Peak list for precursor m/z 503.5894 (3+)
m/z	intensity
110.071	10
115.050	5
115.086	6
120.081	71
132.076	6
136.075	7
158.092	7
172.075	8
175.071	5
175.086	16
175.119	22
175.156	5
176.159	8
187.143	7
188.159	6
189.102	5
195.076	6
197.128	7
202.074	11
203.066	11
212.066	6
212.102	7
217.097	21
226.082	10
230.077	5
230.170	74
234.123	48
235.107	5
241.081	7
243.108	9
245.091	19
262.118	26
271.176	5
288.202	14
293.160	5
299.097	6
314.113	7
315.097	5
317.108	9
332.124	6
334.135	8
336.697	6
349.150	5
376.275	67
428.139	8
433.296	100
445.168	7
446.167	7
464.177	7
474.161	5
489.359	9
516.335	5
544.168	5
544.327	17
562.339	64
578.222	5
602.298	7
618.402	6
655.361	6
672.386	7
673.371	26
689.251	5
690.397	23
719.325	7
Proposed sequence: NFSDNQLQEGK[TMT6plex] (confident, 99%)
Modifications: a TMT 6/10/11-plex tag on K11
Calculated monoisotopic mass: 1507.7470 Da
Precursor error: -0.4 ppm
Matched intensity: 71%
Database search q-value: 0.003
Protein: Transgelin-2 (TAGLN2, P37802)
Location: 161-171
Protein's organism: Homo sapiens
Neutral mass: 1507.746 Da
Order not fixed by the main ion series: N1-F2, Q6-L7
Peak annotations:
110.071	10	none
115.050	5	none
115.086	6	none
120.081	71	immonium F
132.076	6	none
136.075	7	none
158.092	7	none
172.075	8	none
175.071	5	internal SD-CO
175.086	16	none
175.119	22	none
175.156	5	none
176.159	8	none
187.143	7	none
188.159	6	none
189.102	5	none
195.076	6	none
197.128	7	none
202.074	11	none
203.066	11	internal SD
212.066	6	none
212.102	7	none
217.097	21	internal FS-H2O
226.082	10	none
230.077	5	internal DN
230.170	74	cleaved tag
234.123	48	a2+
235.107	5	internal FS
241.081	7	none
243.108	9	internal NQ
245.091	19	b2-NH3+
262.118	26	b2+
271.176	5	none
288.202	14	none
293.160	5	none
299.097	6	internal SDN-H2O
314.113	7	none
315.097	5	none
317.108	9	internal SDN
332.124	6	b3-NH3+
334.135	8	none
336.697	6	y4-H2O++
349.150	5	b3+
376.275	67	y1+
428.139	8	none
433.296	100	y2+
445.168	7	internal SDNQ
446.167	7	b4-H2O+
464.177	7	b4+
474.161	5	none
489.359	9	none
516.335	5	none
544.168	5	none
544.327	17	y3-H2O+
562.339	64	y3+
578.222	5	b5+
602.298	7	none
618.402	6	none
655.361	6	none
672.386	7	y4-H2O+
673.371	26	y4-NH3+
689.251	5	b6-NH3+
690.397	23	y4+
719.325	7	none

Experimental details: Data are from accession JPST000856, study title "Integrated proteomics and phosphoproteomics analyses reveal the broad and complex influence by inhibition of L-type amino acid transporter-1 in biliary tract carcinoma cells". Sampled organism(s): Homo sapiens. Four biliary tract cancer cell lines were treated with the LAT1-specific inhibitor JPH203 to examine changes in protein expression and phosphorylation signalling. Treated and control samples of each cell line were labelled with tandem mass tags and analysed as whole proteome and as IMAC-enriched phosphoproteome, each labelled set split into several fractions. Sample details: strain: KKU-213; material: biliary tract cancer cells; extract: whole proteome. The peptides come from proteins digested with trypsin. What were the spectra measured on? Q Exactive.